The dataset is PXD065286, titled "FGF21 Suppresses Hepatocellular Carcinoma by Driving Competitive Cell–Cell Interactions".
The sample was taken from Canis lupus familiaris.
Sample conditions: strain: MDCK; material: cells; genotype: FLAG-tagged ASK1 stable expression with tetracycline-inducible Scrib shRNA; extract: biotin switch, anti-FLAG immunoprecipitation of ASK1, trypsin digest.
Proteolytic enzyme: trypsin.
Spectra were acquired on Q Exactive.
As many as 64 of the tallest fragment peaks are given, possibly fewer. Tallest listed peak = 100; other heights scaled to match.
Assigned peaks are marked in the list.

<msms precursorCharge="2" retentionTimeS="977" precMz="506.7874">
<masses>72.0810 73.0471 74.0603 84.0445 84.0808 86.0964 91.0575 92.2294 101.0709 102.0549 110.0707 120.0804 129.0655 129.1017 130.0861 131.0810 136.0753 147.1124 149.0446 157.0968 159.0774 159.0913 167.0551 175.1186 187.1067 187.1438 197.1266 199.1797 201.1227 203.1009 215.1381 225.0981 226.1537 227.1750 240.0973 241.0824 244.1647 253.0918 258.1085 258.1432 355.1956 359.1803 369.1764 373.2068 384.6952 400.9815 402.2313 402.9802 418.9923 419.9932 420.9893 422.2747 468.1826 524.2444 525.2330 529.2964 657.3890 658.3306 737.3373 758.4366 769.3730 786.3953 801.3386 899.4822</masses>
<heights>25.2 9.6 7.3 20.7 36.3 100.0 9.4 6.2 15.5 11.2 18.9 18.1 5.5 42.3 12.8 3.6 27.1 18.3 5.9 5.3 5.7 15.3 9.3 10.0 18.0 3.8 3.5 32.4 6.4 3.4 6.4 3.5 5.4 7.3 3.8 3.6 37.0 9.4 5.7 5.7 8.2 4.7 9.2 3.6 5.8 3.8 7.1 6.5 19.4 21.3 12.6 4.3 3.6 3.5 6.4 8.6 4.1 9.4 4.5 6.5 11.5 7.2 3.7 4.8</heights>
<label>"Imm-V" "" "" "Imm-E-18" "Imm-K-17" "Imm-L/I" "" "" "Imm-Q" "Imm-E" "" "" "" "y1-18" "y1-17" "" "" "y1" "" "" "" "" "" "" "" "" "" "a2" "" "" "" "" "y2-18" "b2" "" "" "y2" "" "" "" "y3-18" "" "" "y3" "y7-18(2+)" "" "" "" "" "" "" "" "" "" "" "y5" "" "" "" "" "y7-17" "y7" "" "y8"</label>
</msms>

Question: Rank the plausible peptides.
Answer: ILQEGVEPK 99%

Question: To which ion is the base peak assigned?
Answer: m/z: 86.0964 | Ion: Imm-L/I | Description: the immonium ion of leucine or isoleucine

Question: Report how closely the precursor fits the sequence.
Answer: Error +0.2 ppm vs. calculated m/z 506.7873.